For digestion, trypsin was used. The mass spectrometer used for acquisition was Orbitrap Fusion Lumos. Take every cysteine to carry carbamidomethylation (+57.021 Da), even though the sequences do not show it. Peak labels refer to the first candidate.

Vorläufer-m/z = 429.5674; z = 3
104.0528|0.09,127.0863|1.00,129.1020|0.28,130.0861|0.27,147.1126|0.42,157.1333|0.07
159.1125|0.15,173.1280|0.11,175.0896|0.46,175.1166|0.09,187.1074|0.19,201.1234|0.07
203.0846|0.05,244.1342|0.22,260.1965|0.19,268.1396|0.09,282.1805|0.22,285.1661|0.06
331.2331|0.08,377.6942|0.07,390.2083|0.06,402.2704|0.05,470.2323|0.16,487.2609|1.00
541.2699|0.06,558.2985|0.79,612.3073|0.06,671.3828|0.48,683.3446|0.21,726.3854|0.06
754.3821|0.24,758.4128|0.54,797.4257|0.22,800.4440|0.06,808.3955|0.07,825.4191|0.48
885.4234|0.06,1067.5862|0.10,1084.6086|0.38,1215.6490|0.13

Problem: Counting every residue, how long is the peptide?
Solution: It has 12 residues.

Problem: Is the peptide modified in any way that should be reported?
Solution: None to report.

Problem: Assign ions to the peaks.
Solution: 147.1126 y1 +K, 260.1965 y2 +L, 331.2331 y3 +A, 402.2704 y4 +A, 800.4440 y8, 1084.6086 y10 +QR, 1215.6490 y11 +M, 203.0846 b2 +AM, 885.4234 b8, 129.1020 y1-H2O, 130.0861 y1-NH3, 1067.5862 y10-NH3, 175.0896 a2, 104.0528 imm(M)

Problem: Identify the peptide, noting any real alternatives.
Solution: AMQRPETAAALK
Conf.: almost certain
Also possible: n/a
Probably mixed in: VSIAPSQR, charge 2, m/z 429.25; its peaks: 175.1166 y1, 187.1074 b2, 390.2083 y3, 487.2609 y4, 558.2985 y5, 671.3828 y6, 758.4128 y7